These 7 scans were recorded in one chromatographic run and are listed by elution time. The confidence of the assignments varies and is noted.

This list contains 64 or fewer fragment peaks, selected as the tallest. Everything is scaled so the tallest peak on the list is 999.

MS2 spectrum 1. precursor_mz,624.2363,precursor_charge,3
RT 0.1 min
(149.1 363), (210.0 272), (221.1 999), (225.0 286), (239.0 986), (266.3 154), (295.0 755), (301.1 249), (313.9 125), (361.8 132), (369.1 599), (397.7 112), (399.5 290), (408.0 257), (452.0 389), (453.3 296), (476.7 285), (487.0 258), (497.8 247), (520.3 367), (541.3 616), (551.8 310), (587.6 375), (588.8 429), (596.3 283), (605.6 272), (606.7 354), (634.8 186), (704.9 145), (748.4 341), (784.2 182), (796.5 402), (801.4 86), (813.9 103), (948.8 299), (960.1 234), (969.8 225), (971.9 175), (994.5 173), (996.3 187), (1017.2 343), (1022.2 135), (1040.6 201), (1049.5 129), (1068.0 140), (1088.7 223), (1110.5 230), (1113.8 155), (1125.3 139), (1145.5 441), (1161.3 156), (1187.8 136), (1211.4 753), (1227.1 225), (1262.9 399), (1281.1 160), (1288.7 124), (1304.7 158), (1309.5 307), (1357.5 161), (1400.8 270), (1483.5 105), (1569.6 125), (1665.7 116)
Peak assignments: -
Putative peptide: no confident match

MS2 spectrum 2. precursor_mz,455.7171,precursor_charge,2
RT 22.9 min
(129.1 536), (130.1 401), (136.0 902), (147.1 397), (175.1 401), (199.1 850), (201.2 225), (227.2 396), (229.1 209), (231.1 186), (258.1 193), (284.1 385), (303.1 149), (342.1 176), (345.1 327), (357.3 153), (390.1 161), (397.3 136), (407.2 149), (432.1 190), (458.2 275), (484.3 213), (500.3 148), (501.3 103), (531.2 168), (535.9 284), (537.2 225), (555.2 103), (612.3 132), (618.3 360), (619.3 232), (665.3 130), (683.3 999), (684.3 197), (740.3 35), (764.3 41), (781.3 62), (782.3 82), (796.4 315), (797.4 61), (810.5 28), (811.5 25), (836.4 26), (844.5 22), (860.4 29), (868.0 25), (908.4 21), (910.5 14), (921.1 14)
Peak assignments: 175.1 = y1 +R, 303.1 = y2 +Q, 432.1 = y3 +E, 531.2 = y4 +V, 618.3 = y5 +S, 781.3 = y6 +Y, 764.3 = y6-NH3, 136.0 = imm Y
Putative peptide: [+42.0106]-SYSVEQR
Probability correct: 0.80
Competing matches: -

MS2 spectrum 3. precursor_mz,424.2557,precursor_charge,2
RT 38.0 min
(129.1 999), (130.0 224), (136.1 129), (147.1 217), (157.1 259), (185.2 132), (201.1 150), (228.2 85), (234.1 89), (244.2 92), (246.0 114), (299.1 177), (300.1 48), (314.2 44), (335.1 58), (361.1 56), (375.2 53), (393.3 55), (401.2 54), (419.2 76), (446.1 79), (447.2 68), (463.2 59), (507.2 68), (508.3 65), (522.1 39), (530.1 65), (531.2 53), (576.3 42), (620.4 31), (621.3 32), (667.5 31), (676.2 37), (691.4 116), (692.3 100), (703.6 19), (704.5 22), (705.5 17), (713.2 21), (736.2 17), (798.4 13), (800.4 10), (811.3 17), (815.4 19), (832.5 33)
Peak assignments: 147.1 = y1 +K, 246.0 = y2 +V, 393.3 = y3 +F, 507.2 = y4 +N, 620.4 = y5 +I, 691.4 = y6 +A, 157.1 = b2 +GV, 375.2 = y3-H2O, 129.1 = a2, 228.2 = b3 or y2-H2O
Putative peptide: GVAINFVK
Probability correct: 0.95
Competing matches: -
Modifications: none

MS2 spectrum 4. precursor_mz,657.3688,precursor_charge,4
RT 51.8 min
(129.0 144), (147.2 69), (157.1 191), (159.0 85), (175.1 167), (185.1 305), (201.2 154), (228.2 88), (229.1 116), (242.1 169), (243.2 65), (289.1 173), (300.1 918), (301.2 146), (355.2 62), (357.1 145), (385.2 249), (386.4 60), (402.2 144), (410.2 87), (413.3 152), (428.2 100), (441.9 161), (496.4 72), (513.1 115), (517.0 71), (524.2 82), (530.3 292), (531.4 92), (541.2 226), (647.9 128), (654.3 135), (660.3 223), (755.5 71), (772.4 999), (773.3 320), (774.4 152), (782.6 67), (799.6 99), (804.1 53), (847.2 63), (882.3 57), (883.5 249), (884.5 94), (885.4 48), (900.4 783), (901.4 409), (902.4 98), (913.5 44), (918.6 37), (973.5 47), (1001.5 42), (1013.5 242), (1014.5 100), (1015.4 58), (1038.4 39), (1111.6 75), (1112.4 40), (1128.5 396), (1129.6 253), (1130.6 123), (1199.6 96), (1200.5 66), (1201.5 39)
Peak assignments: -
Putative peptide: unidentified

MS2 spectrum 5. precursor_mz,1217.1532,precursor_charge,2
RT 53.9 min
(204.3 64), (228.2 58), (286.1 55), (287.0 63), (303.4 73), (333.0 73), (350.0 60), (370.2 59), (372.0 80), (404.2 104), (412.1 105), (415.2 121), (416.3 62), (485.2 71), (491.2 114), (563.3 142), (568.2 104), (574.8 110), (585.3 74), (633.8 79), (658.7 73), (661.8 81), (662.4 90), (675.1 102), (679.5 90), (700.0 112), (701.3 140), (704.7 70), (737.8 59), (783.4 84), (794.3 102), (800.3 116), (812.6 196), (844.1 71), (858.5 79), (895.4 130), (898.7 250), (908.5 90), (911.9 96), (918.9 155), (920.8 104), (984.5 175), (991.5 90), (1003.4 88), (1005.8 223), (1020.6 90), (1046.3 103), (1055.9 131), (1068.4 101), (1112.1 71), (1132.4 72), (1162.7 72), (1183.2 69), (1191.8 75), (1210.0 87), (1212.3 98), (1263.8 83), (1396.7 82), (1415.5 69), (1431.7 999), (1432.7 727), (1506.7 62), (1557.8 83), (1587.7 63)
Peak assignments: -
Putative peptide: no confident match

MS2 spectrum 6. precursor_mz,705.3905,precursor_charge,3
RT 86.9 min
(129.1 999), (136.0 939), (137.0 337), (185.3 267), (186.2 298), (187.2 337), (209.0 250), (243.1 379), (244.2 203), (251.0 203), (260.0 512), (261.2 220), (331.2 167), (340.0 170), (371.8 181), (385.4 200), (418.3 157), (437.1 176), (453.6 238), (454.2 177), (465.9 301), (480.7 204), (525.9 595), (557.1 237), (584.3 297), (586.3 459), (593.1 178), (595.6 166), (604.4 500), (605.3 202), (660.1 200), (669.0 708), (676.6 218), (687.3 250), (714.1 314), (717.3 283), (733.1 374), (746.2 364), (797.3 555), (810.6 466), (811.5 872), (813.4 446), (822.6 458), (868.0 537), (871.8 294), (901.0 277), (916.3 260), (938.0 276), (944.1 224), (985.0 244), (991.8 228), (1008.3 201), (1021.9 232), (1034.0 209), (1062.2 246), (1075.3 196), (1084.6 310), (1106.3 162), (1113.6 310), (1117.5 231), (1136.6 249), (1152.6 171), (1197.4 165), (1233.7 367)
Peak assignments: -
Putative peptide: unassigned

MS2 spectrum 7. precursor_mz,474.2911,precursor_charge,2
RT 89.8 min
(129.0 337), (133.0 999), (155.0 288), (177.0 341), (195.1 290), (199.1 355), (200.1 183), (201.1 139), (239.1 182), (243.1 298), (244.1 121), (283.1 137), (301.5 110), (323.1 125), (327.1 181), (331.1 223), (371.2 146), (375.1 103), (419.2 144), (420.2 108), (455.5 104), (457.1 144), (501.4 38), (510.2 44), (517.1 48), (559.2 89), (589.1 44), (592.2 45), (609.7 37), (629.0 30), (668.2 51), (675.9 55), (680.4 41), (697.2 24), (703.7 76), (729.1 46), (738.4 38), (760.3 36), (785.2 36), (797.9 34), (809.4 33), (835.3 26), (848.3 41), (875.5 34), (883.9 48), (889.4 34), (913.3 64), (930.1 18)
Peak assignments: -
Putative peptide: unidentified

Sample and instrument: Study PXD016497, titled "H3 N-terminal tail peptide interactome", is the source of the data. The biological material was derived from Xenopus laevis. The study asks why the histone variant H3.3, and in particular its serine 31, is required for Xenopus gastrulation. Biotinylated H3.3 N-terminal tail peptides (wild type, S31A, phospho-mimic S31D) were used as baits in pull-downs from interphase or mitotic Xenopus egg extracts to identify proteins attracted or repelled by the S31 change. Experimental condition: material: egg extract; extract: biotinylated H3.3 N-terminal tail peptide pull-down, streptavidin beads. The peptides result from digestion with trypsin. Fragmentation by HCD; spectra measured on Orbitrap Fusion. Fragment masses are of low resolution, good to about 0.5 m/z.